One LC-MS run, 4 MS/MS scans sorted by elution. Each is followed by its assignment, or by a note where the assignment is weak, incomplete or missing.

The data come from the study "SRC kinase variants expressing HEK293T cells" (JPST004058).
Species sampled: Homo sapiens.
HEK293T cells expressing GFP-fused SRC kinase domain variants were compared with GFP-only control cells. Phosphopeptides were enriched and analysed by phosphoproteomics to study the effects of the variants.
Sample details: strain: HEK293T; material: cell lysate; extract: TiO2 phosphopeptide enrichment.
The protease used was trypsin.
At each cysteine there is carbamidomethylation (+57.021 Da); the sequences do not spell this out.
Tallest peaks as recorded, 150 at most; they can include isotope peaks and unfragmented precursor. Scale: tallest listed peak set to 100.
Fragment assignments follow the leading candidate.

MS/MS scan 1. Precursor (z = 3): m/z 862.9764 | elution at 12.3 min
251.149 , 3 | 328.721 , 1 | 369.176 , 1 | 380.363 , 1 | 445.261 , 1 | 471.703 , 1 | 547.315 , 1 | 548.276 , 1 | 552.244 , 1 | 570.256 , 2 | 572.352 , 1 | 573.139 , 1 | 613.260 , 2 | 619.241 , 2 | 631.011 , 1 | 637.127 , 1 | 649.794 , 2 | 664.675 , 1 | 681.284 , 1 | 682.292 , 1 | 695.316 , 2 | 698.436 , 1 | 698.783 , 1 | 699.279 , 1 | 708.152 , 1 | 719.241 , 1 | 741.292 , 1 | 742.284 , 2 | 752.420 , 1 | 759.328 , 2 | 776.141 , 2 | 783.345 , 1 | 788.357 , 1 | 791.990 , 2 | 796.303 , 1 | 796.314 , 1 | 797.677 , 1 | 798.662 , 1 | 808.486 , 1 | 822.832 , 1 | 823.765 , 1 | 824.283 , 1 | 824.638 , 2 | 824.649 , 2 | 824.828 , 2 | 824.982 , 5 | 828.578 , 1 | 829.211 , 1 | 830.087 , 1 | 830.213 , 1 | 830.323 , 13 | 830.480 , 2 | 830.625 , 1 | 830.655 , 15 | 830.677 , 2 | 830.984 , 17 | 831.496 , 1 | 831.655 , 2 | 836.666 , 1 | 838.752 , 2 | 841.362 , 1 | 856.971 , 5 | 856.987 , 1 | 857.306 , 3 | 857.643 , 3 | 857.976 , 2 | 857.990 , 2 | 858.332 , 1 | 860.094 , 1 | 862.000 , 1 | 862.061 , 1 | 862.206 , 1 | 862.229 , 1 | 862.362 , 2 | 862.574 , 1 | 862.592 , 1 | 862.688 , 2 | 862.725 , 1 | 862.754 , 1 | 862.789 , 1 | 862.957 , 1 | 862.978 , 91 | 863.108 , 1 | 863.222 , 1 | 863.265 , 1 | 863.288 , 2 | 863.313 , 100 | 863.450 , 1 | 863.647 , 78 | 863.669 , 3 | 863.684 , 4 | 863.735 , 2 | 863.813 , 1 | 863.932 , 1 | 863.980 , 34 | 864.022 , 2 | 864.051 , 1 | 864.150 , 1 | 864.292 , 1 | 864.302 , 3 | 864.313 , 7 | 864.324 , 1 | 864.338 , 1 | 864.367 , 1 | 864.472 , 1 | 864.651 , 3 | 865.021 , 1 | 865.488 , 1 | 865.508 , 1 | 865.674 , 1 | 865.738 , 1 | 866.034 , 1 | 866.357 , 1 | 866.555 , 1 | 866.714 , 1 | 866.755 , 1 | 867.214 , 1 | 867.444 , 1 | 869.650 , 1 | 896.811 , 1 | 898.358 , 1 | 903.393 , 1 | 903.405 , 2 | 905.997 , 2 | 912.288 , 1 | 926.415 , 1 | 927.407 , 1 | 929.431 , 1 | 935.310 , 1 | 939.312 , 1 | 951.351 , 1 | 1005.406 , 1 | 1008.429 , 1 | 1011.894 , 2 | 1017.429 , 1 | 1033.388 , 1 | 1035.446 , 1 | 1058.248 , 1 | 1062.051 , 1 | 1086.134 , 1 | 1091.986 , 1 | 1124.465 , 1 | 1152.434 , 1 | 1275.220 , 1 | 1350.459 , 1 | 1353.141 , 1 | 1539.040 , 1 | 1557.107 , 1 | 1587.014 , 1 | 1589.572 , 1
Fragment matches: 445.261 y4 | 471.703 y9²⁺ | 619.241 y11²⁺ +S(+79.97)Q | 824.283 y14²⁺ +S(+79.97)DQ | 251.149 b2 +HL | 552.244 b5 +DGE | 681.284 b6 +E | 796.314 b7 +D | 1350.459 b12 | 570.256 y11-H3PO4²⁺ | 830.323 precursor-H3PO4³⁺ | 856.971 precursor-H2O³⁺ | 862.978 precursor³⁺ | 830.655 precursor-H3PO4³⁺+i | 830.984 precursor-H3PO4³⁺+2i | 857.306 precursor-H2O³⁺+i | 857.643 precursor-H2O³⁺+2i | 857.976 precursor-H2O³⁺+3i
Suggested sequence: HLDGEEDGSS(+79.97)DQS(+79.97)QAS(+79.97)GTTGGRR
Match confidence: very low
Lower-ranked matches: HLDGEEDGSS(+79.97)DQSQAS(+79.97)GTT(+79.97)GGRR [very low]; HLDGEEDGSS(+79.97)DQSQAS(+79.97)GT(+79.97)TGGRR [very low]; HLDGEEDGSS(+79.97)DQS(+79.97)QASGTT(+79.97)GGRR [very low]

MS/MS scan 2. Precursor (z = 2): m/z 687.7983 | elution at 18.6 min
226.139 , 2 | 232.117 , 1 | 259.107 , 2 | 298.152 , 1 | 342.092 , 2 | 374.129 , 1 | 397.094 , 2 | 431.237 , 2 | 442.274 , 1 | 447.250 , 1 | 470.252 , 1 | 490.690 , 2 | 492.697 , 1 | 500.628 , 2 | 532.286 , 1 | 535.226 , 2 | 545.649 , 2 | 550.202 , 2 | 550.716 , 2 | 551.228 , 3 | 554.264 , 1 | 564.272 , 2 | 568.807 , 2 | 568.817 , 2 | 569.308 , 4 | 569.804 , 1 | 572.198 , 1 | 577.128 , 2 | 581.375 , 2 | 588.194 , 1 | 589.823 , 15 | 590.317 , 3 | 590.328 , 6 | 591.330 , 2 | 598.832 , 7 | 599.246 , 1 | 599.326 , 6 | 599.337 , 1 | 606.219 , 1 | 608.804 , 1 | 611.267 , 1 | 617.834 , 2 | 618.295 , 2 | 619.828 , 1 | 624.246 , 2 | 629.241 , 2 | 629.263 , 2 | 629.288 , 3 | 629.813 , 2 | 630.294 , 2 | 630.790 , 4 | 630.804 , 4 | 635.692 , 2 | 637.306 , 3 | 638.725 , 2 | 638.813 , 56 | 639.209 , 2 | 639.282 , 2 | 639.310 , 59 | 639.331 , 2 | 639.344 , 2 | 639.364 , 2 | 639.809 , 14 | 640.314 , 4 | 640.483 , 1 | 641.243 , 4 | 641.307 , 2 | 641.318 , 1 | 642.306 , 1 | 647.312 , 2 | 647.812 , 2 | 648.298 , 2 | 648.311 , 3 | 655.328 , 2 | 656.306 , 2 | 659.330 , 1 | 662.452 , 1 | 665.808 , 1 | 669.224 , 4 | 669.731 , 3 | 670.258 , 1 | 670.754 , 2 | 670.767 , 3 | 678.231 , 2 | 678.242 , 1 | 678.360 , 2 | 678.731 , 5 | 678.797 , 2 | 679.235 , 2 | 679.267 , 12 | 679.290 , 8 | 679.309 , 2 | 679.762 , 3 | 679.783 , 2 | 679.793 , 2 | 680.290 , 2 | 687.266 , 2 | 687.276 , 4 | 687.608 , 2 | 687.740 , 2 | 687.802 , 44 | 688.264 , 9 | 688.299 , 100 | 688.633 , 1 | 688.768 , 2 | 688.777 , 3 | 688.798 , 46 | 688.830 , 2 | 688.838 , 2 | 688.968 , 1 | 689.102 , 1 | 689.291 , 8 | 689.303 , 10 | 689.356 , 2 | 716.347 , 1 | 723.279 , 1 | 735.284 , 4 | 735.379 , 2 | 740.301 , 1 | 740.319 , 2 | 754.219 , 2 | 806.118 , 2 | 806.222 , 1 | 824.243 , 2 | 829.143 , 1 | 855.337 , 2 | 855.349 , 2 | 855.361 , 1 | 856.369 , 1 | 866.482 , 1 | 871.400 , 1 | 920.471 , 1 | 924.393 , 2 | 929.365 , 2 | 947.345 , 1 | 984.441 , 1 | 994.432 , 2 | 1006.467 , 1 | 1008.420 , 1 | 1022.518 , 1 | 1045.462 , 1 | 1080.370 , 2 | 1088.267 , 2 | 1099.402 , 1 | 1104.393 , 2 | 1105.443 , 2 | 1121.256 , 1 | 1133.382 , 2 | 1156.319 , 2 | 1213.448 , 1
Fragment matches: no ion series assigned
Suggested sequence: none found

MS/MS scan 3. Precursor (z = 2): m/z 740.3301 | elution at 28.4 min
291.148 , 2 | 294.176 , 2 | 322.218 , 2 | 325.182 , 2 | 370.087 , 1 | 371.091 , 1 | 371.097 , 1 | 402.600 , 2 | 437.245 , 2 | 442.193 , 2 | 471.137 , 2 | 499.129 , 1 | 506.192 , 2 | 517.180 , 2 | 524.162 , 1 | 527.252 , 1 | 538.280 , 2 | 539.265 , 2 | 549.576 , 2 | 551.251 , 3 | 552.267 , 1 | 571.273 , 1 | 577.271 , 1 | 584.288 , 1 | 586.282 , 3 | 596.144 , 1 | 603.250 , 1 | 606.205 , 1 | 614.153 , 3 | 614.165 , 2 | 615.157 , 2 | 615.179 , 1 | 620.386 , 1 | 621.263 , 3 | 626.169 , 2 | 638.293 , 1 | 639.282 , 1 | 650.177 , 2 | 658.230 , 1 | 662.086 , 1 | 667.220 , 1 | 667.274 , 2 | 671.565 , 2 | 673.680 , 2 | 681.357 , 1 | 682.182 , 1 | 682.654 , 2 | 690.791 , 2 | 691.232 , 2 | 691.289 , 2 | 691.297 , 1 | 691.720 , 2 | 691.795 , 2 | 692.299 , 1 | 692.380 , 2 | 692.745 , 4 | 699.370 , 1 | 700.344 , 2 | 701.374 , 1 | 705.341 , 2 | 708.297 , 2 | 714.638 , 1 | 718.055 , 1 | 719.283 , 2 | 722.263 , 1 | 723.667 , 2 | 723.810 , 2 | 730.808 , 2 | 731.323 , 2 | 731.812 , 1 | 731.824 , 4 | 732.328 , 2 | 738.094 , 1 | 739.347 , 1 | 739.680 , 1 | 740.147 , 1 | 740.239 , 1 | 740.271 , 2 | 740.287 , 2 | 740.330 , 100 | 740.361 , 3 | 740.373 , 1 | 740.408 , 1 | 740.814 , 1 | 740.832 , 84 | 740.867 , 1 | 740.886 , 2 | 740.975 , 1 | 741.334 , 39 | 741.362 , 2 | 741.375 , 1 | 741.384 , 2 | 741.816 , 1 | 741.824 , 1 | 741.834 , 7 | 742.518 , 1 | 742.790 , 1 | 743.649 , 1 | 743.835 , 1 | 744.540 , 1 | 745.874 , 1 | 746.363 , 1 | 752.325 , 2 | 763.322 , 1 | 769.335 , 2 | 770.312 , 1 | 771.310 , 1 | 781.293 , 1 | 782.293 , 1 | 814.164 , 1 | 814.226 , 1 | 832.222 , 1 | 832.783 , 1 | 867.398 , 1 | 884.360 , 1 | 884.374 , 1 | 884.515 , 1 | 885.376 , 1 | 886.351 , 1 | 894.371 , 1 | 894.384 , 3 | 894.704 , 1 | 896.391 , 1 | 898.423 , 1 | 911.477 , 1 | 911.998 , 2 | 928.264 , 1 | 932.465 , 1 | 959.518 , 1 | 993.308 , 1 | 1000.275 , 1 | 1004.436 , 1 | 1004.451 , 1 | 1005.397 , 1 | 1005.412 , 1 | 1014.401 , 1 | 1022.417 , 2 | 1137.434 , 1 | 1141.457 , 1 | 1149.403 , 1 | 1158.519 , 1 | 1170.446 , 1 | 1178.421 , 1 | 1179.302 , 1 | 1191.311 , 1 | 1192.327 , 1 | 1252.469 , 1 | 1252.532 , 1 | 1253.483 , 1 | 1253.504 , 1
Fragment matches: 781.293 y5 | 894.384 y6 +I | 1022.417 y7 +Q | 1252.469 y9 +DD | 586.282 b5 | 699.370 b6 +I | 1004.436 y7-H2O | 1005.412 y7-NH3 | 667.274 y10-H2O²⁺ | 325.182 b3-H2O | 681.357 b6-H2O | 1141.457 b9-NH3 | 731.323 precursor-H2O²⁺ | 731.824 precursor-NH3²⁺ | 740.330 precursor²⁺ | 732.328 precursor-NH3²⁺+i | 1253.483 y9+i
Suggested sequence: KVDDQIY(+79.97)SEFR
Match confidence: very low

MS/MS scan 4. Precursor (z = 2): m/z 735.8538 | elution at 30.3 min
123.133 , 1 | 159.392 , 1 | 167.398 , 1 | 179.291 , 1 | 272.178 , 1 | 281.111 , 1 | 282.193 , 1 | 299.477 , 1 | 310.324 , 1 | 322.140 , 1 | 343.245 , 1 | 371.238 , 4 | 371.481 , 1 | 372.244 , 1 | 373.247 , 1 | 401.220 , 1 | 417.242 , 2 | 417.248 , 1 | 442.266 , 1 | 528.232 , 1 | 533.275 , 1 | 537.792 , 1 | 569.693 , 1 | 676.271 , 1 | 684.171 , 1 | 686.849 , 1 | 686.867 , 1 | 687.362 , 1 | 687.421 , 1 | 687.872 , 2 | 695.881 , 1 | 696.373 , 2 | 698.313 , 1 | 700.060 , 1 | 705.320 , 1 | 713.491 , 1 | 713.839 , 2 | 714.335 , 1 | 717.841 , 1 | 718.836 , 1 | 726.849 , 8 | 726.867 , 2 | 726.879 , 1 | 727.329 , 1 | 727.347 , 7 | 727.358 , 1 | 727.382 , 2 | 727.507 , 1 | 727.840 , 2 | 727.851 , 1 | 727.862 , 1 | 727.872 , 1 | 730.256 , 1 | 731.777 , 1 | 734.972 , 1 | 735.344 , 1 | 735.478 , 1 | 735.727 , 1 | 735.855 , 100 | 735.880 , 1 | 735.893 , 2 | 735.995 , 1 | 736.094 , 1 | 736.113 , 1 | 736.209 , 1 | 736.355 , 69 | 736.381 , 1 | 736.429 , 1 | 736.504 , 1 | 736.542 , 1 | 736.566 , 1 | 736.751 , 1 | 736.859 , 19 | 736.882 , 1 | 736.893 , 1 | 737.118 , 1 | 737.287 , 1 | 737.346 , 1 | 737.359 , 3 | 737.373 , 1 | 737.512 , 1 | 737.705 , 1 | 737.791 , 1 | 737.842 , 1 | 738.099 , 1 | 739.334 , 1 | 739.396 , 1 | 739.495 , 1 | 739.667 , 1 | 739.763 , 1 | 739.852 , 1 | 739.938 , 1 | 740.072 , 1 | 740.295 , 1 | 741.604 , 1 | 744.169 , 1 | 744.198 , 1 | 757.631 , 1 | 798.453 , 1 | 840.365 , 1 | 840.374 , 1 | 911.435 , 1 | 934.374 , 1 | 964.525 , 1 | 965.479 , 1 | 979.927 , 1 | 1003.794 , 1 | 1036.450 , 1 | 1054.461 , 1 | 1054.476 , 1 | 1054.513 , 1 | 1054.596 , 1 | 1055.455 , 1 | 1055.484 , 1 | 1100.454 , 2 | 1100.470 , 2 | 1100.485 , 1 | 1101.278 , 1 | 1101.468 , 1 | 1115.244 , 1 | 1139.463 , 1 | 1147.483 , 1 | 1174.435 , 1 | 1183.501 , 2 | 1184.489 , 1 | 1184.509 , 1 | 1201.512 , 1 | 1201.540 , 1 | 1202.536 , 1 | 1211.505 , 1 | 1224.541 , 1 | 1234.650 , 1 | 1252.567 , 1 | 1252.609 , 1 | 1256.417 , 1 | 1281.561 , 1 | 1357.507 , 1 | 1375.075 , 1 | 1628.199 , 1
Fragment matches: 417.248 y3 +ELR | 1100.470 y8 | 1201.512 y9 +T | 371.238 b3 +RLT | 840.365 b6 +PY(+79.97)E | 1054.461 b8 +VD | 1183.501 b9 +E | 1184.489 y9-NH3 | 1036.450 b8-H2O | 343.245 a3 | 686.867 precursor-H3PO4²⁺ | 726.849 precursor-H2O²⁺ | 735.855 precursor²⁺ | 372.244 b3+i | 1101.468 y8+i | 1184.509 b9+i
Suggested sequence: RLTPY(+79.97)EVDELR
Match confidence: high
Molecular formula: C61H100N17O23P; Organism: Homo sapiens; Specificity: one end was not made by the enzyme